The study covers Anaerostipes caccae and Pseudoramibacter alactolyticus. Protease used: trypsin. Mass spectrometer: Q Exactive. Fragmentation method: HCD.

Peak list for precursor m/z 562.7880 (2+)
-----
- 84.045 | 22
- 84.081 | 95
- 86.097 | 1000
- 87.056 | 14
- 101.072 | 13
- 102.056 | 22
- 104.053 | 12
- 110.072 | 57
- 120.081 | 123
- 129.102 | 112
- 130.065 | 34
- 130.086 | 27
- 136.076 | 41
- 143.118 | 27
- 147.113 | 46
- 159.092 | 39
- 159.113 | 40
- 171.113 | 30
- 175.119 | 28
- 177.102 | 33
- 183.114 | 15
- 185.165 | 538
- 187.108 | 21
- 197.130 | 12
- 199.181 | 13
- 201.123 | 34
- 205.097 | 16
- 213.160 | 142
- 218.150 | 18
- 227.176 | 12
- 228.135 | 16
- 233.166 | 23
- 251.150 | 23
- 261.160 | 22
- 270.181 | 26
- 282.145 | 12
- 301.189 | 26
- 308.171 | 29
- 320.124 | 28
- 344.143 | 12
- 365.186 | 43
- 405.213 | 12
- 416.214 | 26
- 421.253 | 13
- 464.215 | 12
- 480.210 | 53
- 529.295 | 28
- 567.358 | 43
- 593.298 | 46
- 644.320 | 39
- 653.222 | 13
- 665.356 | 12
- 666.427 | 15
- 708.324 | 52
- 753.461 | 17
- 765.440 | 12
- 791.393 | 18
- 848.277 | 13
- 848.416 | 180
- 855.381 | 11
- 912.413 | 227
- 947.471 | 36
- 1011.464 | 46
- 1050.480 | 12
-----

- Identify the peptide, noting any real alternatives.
  IVGFDIDM[Oxidation]AK
Match confidence: almost certain, 99%

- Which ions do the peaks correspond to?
  147.11 (y1) | 218.15 (y2) | 365.19 (y3) | 480.21 (y4) | 593.30 (y5) | 708.32 (y6) | 855.38 (y7) | 912.41 (y8) | 213.16 (b2) | 270.18 (b3) | 129.10 (y1-H2O) | 130.09 (y1-NH3) | 201.12 (y2-NH3) | 301.19 (y3-CH4SO) | 416.21 (y4-CH4SO) | 529.30 (y5-CH4SO) | 791.39 (y7-CH4SO) | 848.42 (y8-CH4SO) | 185.17 (a2) | 177.10 (int(GF-CO)) | 205.10 (int(GF)) | 320.12 (int(GFD)) | 344.14 (int(DID)) | 84.08 (imm K-NH3) | 86.10 (imm L/I) | 104.05 (imm M) | 120.08 (imm F)

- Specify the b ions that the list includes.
  b2 and b3.